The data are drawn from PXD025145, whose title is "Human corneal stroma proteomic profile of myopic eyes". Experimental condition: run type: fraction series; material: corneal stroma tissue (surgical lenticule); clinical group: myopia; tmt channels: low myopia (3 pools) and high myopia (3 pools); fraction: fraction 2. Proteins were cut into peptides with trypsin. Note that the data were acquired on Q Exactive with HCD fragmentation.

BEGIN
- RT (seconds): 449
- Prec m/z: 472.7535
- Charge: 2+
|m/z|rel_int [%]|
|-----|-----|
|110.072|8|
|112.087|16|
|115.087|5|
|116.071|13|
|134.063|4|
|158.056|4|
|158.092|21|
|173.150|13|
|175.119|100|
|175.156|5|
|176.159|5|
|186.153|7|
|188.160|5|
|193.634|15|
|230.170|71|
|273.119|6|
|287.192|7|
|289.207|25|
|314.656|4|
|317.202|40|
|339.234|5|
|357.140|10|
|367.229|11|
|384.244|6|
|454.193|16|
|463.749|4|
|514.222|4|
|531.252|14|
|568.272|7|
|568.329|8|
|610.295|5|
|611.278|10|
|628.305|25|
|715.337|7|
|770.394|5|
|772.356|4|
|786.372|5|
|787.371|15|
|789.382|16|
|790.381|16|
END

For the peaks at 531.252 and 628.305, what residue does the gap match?
The spacing of 97.053 matches proline (P), whose residue mass is 97.053.

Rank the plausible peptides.
(tmt)-SPPGSDR 95%

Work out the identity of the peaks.
112.087 R-NH3 immonium | 158.092 y1-NH3 | 175.119 y1 | 230.170 intact tag | 273.119 y2-NH3 | 289.207 a1 | 314.656 y6++ | 317.202 b1 | 357.140 internal-PGSD | 454.193 internal-PPGSD | 463.749 precursor-H2O++ | 514.222 y5-NH3 | 531.252 y5 | 568.329 b4 | 610.295 y6-H2O | 611.278 y6-NH3 | 628.305 y6 | 770.394 b6

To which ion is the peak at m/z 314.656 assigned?
The peak at m/z 314.656 is the ion y6++, which here means the last 6 residues (PPGSDR), charge 2+.

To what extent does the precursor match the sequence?
m/z calculated: 472.7536. Resulting error: -0.2 ppm.